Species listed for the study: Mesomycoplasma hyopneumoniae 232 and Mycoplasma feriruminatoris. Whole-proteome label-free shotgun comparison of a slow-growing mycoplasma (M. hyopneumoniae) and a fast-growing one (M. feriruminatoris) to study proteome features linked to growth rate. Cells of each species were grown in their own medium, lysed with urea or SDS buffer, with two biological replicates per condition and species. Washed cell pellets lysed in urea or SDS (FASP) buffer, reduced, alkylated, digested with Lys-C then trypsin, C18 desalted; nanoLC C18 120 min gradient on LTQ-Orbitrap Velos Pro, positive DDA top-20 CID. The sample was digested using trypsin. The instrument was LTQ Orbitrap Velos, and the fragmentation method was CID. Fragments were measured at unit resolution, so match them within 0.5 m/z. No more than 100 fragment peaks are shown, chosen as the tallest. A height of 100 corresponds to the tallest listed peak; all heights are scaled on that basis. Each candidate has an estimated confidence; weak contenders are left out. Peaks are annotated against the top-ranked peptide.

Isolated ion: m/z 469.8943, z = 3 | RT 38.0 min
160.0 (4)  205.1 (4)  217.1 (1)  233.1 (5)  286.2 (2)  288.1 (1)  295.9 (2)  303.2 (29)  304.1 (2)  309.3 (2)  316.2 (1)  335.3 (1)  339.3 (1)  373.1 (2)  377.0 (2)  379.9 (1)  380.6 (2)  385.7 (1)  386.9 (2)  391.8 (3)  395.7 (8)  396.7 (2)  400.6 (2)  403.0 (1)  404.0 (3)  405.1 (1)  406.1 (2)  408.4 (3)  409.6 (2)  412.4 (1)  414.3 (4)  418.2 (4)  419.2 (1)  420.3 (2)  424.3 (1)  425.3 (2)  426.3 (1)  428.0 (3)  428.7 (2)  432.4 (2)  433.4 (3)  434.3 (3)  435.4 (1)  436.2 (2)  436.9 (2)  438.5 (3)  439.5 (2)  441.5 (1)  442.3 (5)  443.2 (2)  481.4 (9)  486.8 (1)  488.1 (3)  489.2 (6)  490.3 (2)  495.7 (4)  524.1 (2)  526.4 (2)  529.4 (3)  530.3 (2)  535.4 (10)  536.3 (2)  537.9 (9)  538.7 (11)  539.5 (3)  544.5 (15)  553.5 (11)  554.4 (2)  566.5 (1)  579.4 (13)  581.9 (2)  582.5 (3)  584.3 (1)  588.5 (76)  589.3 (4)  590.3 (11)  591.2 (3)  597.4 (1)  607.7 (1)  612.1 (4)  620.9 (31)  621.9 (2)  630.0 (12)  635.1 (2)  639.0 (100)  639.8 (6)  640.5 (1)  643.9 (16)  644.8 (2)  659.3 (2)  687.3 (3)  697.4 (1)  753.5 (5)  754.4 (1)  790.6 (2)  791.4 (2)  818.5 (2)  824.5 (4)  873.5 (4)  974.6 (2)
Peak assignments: {"y2 +QR": 303.2, "y3 +D": 418.2, "y4 +A": 489.2, "y5 +T": 590.3, "y6 +Y": 753.5, "y7 +A": 824.5, "y8++ +H": 481.4, "y9++ +I": 537.9, "y10++ +T": 588.5, "y11++ +T": 639.0, "b2 +MT": 233.1, "b7": 818.5, "b10++ +TAD": 553.5, "y10-H2O++": 579.4, "y11-H2O++": 630.0, "b10-H2O++": 544.5, "a2": 205.1, "y3 isotope": 419.2, "y4 isotope": 490.3, "y5 isotope": 591.2, "y6 isotope": 754.4}
Best candidate: MTTIHAYTADQR
Chance of being right: 0.99
Lower-ranked matches: none
Modified residues: none
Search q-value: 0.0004
Neutral mass: 1406.661 Da
Termini: one end was not made by the enzyme
Stretches of unproven order: Q11-R12